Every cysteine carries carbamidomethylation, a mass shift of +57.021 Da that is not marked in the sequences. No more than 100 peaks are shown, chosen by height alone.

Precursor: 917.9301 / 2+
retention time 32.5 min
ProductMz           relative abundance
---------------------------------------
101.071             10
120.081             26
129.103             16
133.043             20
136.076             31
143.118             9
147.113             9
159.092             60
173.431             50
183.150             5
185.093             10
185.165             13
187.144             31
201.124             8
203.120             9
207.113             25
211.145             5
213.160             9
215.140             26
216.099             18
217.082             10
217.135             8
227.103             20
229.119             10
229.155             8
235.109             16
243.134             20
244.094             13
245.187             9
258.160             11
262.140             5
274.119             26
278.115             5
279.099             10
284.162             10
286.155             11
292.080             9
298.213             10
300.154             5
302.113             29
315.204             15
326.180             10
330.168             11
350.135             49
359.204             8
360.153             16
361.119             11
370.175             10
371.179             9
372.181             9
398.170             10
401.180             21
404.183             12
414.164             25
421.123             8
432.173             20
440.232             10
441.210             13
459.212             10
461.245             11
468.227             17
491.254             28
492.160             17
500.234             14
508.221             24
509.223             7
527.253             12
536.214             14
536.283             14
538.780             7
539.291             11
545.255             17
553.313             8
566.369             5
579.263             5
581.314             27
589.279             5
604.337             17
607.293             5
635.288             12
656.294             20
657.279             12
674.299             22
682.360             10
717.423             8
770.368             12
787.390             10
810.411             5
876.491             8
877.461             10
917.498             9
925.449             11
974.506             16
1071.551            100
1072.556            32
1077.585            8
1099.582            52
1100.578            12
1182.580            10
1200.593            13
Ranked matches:
1. AYDWVEPPCIITQDK | 90%
Formula: C83H123N19O26S
Error: -8.2 ppm
Matched intensity: 40%
Precursor neutral mass: 1833.846 Da
Stretches of unproven order: A1-Y2, T12-Q13
Matched peaks:
  101.071 imm. Q
  129.103 y1-18
  133.043 imm. C(cam)
  136.076 imm. Y
  147.113 y1
  159.092 imm. W
  207.113 a2
  235.109 b2
  262.140 y2
  350.135 b3
  371.179 int(PCI)
  372.181 y3-18
  468.227 int(PPCI)
  491.254 y4
  508.221 a4
  509.223 a4 isotope
  536.214 b4
  536.283 y9(2+)
  581.314 int(PPCII)
  604.337 y5
  607.293 a5
  635.288 b5
  682.360 int(PPCIIT)
  717.423 y6
  877.461 y7
  974.506 y8
  1071.551 y9
  1072.556 y9 isotope
  1182.580 y10-18
  1200.593 y10

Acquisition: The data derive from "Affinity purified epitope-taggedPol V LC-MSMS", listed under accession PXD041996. organism=Arabidopsis thaliana. Sample details: strain: T87 cell line; material: cultured cells; genotype: stably expressing 3xFLAG-10xHis-NRPE1 and GFP; extract: anti-FLAG affinity purified Pol V complex; medium: JPL3 medium. Protein cleavage by trypsin. Note that the data were acquired on Q Exactive with HCD fragmentation.